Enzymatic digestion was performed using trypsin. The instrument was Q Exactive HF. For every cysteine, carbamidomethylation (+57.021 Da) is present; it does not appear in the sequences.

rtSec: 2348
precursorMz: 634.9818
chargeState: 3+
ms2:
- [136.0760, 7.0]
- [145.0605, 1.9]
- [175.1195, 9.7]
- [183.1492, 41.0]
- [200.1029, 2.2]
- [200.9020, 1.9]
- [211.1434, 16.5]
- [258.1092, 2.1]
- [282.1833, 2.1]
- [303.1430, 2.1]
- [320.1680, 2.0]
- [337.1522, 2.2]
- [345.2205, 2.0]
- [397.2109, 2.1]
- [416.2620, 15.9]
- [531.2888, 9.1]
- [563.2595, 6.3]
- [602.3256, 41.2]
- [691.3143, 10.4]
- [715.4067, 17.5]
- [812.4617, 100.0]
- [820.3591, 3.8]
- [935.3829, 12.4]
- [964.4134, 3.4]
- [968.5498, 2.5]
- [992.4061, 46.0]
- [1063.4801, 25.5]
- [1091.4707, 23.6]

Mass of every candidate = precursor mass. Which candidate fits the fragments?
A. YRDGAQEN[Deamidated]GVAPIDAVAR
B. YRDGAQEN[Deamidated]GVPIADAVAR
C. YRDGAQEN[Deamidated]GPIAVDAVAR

B, namely YRDGAQEN[Deamidated]GVPIADAVAR.

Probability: 99%
Identified fragments:
175.1195 → y1+
345.2205 → y3+
416.2620 → y4+
531.2888 → y5+
602.3256 → y6+
715.4067 → y7+
812.4617 → y8+
968.5498 → y10+
320.1680 → b2+
563.2595 → b5+
691.3143 → b6+
820.3591 → b7+
935.3829 → b8+
992.4061 → b9+
1091.4707 → b10+
303.1430 → b2-NH3+
337.1522 → b6-H2O++
964.4134 → a9+
1063.4801 → a10+
183.1492 → internal-PI-CO
200.1029 → internal-AQ
211.1434 → internal-PI
258.1092 → internal-QE
282.1833 → internal-PIA
397.2109 → internal-PIAD
136.0760 → immonium Y